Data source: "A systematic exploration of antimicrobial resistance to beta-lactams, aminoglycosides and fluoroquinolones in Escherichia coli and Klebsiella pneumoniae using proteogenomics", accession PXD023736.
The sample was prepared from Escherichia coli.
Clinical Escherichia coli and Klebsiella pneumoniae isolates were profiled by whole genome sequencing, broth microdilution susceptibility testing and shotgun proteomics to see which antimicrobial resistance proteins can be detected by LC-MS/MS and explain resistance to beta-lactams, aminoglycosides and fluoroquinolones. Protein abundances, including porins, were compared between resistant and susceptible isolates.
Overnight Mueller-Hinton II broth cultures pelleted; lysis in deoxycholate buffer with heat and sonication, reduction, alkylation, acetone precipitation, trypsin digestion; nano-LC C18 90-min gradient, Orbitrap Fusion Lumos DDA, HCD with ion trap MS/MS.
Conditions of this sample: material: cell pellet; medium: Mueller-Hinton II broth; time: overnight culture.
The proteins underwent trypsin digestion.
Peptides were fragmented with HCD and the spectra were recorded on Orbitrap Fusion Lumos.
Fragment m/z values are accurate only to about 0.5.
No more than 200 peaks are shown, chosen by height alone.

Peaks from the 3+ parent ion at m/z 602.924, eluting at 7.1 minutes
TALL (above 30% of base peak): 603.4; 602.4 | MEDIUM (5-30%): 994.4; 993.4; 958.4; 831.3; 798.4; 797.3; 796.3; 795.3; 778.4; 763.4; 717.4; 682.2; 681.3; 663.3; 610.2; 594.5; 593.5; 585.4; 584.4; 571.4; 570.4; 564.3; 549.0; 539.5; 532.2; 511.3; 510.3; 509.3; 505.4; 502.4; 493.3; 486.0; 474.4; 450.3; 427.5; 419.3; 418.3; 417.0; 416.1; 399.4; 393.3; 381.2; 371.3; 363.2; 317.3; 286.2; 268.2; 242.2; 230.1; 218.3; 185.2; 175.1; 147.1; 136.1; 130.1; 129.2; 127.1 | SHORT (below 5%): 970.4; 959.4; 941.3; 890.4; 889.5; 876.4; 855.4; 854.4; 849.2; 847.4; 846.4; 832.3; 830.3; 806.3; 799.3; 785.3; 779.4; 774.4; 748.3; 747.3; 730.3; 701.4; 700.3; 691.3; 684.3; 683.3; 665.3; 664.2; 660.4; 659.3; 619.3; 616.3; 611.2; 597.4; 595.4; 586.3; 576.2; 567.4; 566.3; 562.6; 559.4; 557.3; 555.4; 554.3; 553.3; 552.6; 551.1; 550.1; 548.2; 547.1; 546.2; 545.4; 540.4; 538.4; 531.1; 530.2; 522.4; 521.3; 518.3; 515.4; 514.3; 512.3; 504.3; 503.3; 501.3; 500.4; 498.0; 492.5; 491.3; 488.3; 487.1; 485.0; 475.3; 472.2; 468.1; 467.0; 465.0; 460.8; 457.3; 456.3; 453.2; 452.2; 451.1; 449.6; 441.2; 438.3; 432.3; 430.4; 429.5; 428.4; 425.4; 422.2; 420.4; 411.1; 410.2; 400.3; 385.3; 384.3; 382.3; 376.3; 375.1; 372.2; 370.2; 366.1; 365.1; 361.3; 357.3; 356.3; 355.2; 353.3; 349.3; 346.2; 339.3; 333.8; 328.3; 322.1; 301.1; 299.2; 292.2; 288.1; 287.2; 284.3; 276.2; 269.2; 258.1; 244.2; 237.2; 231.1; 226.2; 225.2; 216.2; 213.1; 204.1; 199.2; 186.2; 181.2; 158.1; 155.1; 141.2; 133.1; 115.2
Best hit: M(ox)GC(cam)KGPTTYNAC(cam)SSTR
ID confidence: secure
Modified residues: oxidation on M1, carbamidomethylation on C3 and carbamidomethylation on C12
Calculated mass: 1805.7495 Da
Protein match: Hydrogenase-1 small chain (hyaA, P69739)
Position in protein: 264-279
Organism: Escherichia coli
Observed mass: 1805.750 Da
Order not shown by the fragments: G2-C3, K4-T7
Annotation:
175.1  y(1)
276.2  y(2)
363.2  y(3)
450.3  y(4)
610.2  y(5)
681.3  y(6)
795.3  y(7)
958.4  y(8)
530.2  y(9)^2
830.3  y(15)^2
365.1  b(3)
532.2  b(5)-H2O
730.3  b(7)-H2O
136.1  imm Y
451.1  y(4) isotope
611.2  y(5) isotope
682.2  y(6) isotope
796.3  y(7) isotope
959.4  y(8) isotope